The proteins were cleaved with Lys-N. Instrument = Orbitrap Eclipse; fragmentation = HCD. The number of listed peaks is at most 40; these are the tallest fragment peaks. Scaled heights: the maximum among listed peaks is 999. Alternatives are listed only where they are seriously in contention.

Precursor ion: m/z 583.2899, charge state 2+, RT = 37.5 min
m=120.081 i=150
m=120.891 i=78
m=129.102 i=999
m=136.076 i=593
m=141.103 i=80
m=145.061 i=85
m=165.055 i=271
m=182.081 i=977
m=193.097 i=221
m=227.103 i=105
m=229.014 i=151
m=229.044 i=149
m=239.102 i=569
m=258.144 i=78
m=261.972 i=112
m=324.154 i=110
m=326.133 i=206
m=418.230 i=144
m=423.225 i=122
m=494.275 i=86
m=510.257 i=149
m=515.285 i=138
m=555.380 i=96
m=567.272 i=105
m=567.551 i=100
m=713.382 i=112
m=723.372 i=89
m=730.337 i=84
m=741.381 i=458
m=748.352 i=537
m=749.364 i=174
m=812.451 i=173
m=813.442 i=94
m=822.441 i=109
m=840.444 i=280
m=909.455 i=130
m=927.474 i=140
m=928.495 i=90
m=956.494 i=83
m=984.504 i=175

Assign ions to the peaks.
immonium Y at 136.076 | int. SG at 145.061 | y1 at 182.081 | int. PE at 227.103 | y2 at 239.102 | b5++ at 258.144 | int. PPE at 324.154 | y3 at 326.133 | b4 at 418.230 | int. PPEV at 423.225 | int. PPEVS at 510.257 | b5 at 515.285 | int. PPEVSG at 567.272 | a7 at 713.382 | b7-H2O at 723.372 | y7-H2O at 730.337 | b7 at 741.381 | y7 at 748.352 | a8 at 812.451 | b8-H2O at 822.441 | b8 at 840.444 | b9-H2O at 909.455 | b9 at 927.474 | b10 at 984.504

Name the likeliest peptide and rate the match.
KTTSPPEVSGY
Confidence: 99%

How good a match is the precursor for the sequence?
The calculated m/z equals 583.2904; accordingly, the error equals -0.9 ppm.

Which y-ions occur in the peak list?
y1, y2, y3 and y7.